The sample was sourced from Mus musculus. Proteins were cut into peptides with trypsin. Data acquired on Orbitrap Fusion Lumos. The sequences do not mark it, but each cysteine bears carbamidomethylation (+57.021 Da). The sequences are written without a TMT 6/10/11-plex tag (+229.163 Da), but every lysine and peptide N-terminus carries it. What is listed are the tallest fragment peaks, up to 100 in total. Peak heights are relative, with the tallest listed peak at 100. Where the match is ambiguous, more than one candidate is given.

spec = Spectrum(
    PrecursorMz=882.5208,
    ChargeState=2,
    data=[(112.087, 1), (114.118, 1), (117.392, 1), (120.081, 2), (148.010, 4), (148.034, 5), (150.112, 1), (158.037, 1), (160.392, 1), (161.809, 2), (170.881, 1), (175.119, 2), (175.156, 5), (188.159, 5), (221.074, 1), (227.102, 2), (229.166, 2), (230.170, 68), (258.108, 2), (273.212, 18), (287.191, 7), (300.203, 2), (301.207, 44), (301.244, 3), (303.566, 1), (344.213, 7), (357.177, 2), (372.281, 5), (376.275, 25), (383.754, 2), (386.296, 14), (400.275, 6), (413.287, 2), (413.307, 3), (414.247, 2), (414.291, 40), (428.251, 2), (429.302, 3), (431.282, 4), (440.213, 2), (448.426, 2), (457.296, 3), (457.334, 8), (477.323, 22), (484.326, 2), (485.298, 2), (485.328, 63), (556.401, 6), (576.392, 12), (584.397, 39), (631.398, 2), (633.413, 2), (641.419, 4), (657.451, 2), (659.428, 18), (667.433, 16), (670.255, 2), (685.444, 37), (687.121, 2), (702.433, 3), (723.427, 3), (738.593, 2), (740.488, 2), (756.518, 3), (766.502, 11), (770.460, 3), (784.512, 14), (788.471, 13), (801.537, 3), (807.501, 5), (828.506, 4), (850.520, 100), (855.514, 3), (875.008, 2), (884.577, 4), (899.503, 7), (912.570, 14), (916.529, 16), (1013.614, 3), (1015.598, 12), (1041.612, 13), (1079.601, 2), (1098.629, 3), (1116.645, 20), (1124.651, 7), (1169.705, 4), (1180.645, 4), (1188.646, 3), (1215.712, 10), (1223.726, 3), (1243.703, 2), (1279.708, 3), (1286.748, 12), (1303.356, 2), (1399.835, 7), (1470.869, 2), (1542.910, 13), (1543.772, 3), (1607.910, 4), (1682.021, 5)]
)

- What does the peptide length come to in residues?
  Peptide length = 12 residues.

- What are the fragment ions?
  * 376.275 = y1
* 477.323 = y2
* 576.392 = y3
* 723.427 = y4
* 1079.601 = y7
* 1180.645 = y8
* 1279.708 = y9
* 301.207 = b1
* 414.291 = b2
* 485.328 = b3
* 584.397 = b4
* 685.444 = b5
* 784.512 = b6
* 912.570 = b7
* 1041.612 = b8
* 1188.646 = b9
* 659.428 = y4-CH4SO
* 788.471 = y5-CH4SO
* 916.529 = y6-CH4SO
* 1015.598 = y7-CH4SO
* 1116.645 = y8-CH4SO
* 1215.712 = y9-CH4SO
* 1286.748 = y10-CH4SO
* 1399.835 = y11-CH4SO
* 667.433 = b5-H2O
* 766.502 = b6-H2O
* 1124.651 = b9-CH4SO
* 1223.726 = b10-CH4SO
* 273.212 = a1
* 386.296 = a2
* 457.334 = a3
* 556.401 = a4
* 657.451 = a5
* 756.518 = a6
* 884.577 = a7
* 1013.614 = a8
* 850.520 = precursor-CH4SO++
* 258.108 = internal QE
* 357.177 = internal VQE
* 428.251 = internal VTVQ
* 230.170 = whole tag

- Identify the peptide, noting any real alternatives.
  AIAVTVQEM(+15.99)VTK, probability 99%